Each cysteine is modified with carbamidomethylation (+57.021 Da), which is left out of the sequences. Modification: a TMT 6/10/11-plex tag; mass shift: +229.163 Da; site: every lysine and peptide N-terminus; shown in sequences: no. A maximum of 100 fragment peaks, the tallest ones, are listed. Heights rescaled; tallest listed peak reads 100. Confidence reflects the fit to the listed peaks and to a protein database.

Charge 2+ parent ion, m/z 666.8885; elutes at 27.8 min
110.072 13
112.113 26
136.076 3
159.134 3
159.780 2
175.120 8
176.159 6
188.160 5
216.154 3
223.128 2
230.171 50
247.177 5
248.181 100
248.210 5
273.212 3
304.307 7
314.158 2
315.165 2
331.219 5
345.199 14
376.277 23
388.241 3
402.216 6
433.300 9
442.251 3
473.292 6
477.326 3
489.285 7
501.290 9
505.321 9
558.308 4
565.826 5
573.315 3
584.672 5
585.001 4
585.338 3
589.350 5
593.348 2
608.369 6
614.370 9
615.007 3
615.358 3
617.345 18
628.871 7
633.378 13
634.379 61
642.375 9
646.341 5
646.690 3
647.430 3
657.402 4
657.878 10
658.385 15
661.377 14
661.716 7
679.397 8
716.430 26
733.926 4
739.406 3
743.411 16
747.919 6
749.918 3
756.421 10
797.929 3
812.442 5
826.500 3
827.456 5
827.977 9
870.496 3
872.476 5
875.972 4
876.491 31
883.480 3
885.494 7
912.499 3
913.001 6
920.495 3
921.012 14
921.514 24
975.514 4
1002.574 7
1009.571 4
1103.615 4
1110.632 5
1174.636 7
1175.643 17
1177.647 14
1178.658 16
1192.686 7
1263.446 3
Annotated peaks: {"y1 +K": 376.28, "y2 +G": 433.30, "y4 +PW": 716.43, "y7 +GTQ": 1002.57, "b1 +T": 331.22, "b2 +G": 388.24, "b3 +T": 489.29, "b4 +Q": 617.35, "y5-17": 827.46, "a4": 589.35, "precursor-18^2": 657.88, "precursor-17^2": 658.39, "intact tag": 230.17}
Ranked matches:
- TGTQPWGK (prob. 0.90)
Modified residues: only the fixed ones
Molecular formula: C55[13C]8H99N13[15N]2O16
Cleavages seen: 6 of 7
Protein's organism: Rattus norvegicus
Measured neutral mass: 1331.762 Da

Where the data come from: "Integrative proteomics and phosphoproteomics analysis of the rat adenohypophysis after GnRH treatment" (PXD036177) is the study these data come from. The origin of the sample is Rattus norvegicus. Conditions of this sample: material: adenohypophysis; multiplexed conditions: negative control and GnRH (gonadorelin) treated. Digestion protease: trypsin. Fragmentation by HCD; spectra measured on Q Exactive HF.